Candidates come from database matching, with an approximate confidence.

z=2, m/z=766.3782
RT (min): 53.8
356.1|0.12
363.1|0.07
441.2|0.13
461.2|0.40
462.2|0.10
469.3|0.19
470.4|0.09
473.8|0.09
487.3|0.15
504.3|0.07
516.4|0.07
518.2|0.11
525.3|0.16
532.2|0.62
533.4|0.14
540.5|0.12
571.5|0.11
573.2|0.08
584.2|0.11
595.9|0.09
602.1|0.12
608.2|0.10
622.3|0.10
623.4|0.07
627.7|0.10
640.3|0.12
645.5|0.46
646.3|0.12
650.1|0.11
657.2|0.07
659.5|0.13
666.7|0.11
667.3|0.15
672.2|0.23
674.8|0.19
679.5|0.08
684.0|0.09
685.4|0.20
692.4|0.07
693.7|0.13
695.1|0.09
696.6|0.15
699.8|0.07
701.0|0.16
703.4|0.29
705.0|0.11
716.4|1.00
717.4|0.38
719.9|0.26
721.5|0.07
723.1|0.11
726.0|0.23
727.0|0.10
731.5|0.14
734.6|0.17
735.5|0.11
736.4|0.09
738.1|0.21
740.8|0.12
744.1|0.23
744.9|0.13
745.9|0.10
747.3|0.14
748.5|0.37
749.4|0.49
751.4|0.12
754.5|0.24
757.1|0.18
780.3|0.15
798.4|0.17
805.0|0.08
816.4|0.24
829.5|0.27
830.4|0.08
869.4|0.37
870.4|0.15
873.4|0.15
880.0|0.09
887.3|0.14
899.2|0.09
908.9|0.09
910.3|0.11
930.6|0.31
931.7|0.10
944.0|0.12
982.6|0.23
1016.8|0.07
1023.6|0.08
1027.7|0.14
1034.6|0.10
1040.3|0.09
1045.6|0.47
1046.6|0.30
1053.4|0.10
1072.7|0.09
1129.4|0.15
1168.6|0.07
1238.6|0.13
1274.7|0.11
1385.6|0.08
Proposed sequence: EEDIDTIALANAEK - 99%
Modifications: none
Elemental formula: C64H106N16O27
Precursor mass error: +0.3 ppm
Bond coverage: 8 of 13
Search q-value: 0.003
Neutral mass: 1530.742 Da
Cleavage: one end was not made by the enzyme
Interpreted peaks:
461.2,y4
532.2,y5
645.5,y6
716.4,y7
829.5,y8
930.6,y9
1045.6,y10
487.3,b4
602.1,b5
703.4,b6
816.4,b7
887.3,b8
1385.6,b13
356.1,b3-H2O
469.3,b4-H2O
584.2,b5-H2O
685.4,b6-H2O
798.4,b7-H2O
869.4,b8-H2O
1168.6,b11-NH3
1238.6,b12-H2O
462.2,y4 iso1
717.4,y7 iso1
830.4,y8 iso1
870.4,b8-H2O iso1
931.7,y9 iso1
1046.6,y10 iso1

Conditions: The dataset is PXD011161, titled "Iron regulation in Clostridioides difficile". Sample species: Clostridioides difficile 050-P50-2011. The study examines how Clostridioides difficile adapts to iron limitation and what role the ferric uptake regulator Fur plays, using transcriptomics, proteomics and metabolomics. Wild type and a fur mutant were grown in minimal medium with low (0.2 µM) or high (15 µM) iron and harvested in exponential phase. Sample conditions: material: cells (cytoplasmic proteome); genotype: wild type; treatment: high iron; dose: 15 µM iron; time: exponential growth phase; medium: Clostridium difficile minimal medium (CDMM). Proteins were subjected to digestion with trypsin. MS instrument: LTQ Orbitrap Elite | fragmentation: CID. Expect fragment mass errors of up to 0.5 m/z.